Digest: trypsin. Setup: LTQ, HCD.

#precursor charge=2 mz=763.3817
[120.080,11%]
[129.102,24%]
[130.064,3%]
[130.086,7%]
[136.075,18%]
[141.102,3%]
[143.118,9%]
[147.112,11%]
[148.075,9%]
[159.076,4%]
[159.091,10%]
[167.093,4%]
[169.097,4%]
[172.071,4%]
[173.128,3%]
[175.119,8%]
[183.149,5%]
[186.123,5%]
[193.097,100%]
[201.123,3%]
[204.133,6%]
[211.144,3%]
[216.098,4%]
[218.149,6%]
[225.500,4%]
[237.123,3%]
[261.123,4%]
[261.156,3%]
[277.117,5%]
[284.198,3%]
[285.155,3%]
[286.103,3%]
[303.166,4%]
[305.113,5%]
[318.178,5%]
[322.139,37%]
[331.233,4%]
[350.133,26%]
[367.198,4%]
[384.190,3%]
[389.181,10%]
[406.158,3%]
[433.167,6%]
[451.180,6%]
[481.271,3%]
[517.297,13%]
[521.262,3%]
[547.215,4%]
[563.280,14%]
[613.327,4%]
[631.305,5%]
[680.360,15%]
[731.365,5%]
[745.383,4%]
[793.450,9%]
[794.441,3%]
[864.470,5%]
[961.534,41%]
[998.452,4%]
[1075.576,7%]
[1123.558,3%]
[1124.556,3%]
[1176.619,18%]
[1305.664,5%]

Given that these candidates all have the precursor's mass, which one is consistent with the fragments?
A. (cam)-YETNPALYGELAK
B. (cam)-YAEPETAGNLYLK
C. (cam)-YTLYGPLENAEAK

The answer is A.

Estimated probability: 85%
Peak identities: y1 (147.112), y2 (218.149), y3 (331.233), y5 (517.297), y6 (680.360), y7 (793.450), y9 (961.534), y9++ (481.271), y10 (1075.576), y11 (1176.619), y12 (1305.664), b2 (350.133), b3 (451.180), y1-H2O (129.102), y1-NH3 (130.086), y2-NH3 (201.123), b3-H2O (433.167), b4-H2O (547.215), a1 (193.097), a2 (322.139), internal PA-CO (141.102), internal PA (169.097), internal TN (216.098), internal PALYGE (631.305), imm Y (136.075)